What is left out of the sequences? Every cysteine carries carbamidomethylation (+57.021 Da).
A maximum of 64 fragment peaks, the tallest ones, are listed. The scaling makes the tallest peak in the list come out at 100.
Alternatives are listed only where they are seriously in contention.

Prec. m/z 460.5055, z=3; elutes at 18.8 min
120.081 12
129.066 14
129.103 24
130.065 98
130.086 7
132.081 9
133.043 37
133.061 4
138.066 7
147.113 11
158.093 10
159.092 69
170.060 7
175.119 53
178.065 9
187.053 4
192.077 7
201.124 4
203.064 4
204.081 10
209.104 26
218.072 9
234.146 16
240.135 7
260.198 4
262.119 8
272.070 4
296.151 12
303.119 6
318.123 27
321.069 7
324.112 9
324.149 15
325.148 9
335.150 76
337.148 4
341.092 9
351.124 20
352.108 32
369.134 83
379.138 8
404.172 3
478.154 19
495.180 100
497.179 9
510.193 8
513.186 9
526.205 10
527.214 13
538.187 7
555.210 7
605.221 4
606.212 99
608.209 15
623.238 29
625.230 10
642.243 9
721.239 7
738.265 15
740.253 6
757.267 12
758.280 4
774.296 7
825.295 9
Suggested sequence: CAHWSDQCCR
Chance of being right: 99%
Lower-ranked matches: none in contention
Theoretical neutral mass: 1378.4965 Da | Mass error: -1.3 ppm | Explained intensity: 63% | Backbone bonds with an ion: 7 of 9 | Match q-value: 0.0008 | From protein: Uromodulin (Umod, Q91X17) | Location: 249-258 | Organism: Mus musculus | Measured neutral mass: 1378.495 Da | Peptide ends: one end was not made by the enzyme
Matched peaks:
120.081 12 n/a
129.066 14 n/a
129.103 24 n/a
130.065 98 n/a
130.086 7 n/a
132.081 9 n/a
133.043 37 a1
133.061 4 n/a
138.066 7 n/a
147.113 11 n/a
158.093 10 y1-NH3
159.092 69 imm. W
170.060 7 n/a
175.119 53 y1
178.065 9 n/a
187.053 4 n/a
192.077 7 n/a
201.124 4 n/a
203.064 4 n/a
204.081 10 a2
209.104 26 internal AH
218.072 9 n/a
234.146 16 n/a
240.135 7 n/a
260.198 4 n/a
262.119 8 n/a
272.070 4 n/a
296.151 12 n/a
303.119 6 n/a
318.123 27 y2-NH3
321.069 7 internal CC
324.112 9 n/a
324.149 15 n/a
325.148 9 n/a
335.150 76 y2
337.148 4 n/a
341.092 9 n/a
351.124 20 b3-H2O
352.108 32 n/a
369.134 83 b3
379.138 8 b6++
404.172 3 n/a
478.154 19 y3-NH3
495.180 100 y3
497.179 9 n/a
510.193 8 n/a
513.186 9 n/a
526.205 10 internal HWSD
527.214 13 a4
538.187 7 n/a
555.210 7 b4
605.221 4 n/a
606.212 99 y4-NH3
608.209 15 n/a
623.238 29 y4
625.230 10 n/a
642.243 9 b5
721.239 7 y5-NH3
738.265 15 y5
740.253 6 n/a
757.267 12 b6
758.280 4 n/a
774.296 7 n/a
825.295 9 y6

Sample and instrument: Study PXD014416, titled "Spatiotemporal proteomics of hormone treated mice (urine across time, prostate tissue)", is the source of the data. This one is from Mus musculus. The sample: material: urine; treatment: untreated (before hormone pellet); time: 0 weeks. Cleaved with trypsin. Mass spectrometer: Q Exactive. Fragmentation method: HCD.